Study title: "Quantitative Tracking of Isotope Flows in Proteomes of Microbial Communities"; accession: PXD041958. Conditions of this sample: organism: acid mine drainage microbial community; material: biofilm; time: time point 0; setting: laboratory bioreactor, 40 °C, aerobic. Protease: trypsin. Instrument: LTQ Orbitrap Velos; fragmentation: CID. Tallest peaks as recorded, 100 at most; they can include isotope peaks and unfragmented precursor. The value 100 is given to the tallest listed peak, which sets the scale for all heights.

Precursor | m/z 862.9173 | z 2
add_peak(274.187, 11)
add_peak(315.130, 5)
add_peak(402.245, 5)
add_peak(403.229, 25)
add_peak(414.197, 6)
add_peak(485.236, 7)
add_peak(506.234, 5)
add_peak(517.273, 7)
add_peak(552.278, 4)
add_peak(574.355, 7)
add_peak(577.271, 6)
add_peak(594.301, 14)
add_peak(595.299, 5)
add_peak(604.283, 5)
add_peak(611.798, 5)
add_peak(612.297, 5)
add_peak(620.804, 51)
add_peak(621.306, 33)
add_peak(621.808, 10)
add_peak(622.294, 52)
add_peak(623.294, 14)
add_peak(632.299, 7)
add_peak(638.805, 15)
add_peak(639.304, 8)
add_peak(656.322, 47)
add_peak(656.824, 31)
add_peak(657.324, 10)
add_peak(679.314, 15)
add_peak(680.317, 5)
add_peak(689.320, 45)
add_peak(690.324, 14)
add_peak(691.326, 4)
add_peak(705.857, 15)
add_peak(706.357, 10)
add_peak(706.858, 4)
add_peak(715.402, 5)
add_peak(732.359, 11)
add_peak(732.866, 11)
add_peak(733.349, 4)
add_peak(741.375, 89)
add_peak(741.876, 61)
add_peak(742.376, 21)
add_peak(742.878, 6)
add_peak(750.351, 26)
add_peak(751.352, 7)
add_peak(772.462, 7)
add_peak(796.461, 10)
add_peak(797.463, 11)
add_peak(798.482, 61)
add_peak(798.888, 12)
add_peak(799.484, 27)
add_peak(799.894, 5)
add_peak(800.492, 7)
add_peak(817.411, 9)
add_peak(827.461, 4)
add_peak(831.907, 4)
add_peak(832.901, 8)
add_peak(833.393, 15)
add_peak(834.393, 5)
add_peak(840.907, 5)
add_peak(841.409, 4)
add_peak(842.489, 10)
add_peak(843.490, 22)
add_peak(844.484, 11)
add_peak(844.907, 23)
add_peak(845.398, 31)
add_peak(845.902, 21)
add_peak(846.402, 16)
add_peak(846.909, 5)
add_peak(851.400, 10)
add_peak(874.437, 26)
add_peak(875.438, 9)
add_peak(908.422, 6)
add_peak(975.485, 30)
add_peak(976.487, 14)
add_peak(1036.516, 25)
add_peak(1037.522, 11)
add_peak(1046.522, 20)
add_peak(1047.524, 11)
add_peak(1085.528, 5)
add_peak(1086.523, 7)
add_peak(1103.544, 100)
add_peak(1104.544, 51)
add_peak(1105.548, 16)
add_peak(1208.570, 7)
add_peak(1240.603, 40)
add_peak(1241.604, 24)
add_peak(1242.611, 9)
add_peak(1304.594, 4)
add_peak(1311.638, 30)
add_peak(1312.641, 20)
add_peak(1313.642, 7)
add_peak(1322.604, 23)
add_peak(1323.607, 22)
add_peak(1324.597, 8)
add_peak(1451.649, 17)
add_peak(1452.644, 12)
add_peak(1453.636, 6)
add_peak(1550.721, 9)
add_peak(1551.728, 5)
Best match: GADAVAHGATGKGNDQ[Deamidated]VR, probability 0.60; or GADAVAHGATGKGN[Deamidated]DQVR, probability 0.40
The site of the modification is ambiguous.
Precursor neutral mass: 1723.820 Da
Fragment assignments for the first candidate:
274.187  y2
403.229  y3
632.299  y5
689.320  y6
817.411  y7
874.437  y8
975.485  y9
1046.522  y10
1103.544  y11
552.278  y11++
1240.603  y12
620.804  y12++
1311.638  y13
656.322  y13++
705.857  y14++
741.375  y15++
798.888  y16++
315.130  b4
414.197  b5
485.236  b6
622.294  b7
679.314  b8
750.351  b9
851.400  b10
908.422  b11
1036.516  b12
1322.604  b15
1451.649  b16
1550.721  b17
1085.528  y11-H2O
1086.523  y11-NH3
611.798  y12-H2O++
732.866  y15-NH3++
833.393  b10-H2O
1304.594  b15-H2O
594.301  a7
595.299  a7 13C
612.297  y12-H2O++ 13C
621.306  y12++ 13C
621.808  y12++ 13C2
623.294  b7 13C
656.824  y13++ 13C
657.324  y13++ 13C2
680.317  b8 13C
690.324  y6 13C
691.326  y6 13C2
706.357  y14++ 13C
706.858  y14++ 13C2
741.876  y15++ 13C
742.376  y15++ 13C2
742.878  y15++ 13C3
751.352  b9 13C
834.393  b10-H2O 13C
875.438  y8 13C
976.487  y9 13C
1037.522  b12 13C
1047.524  y10 13C
1104.544  y11 13C
1105.548  y11 13C2
1241.604  y12 13C
1242.611  y12 13C2
1312.641  y13 13C
1313.642  y13 13C2
1323.607  b15 13C
1452.644  b16 13C
1453.636  b16 13C2
1551.728  b17 13C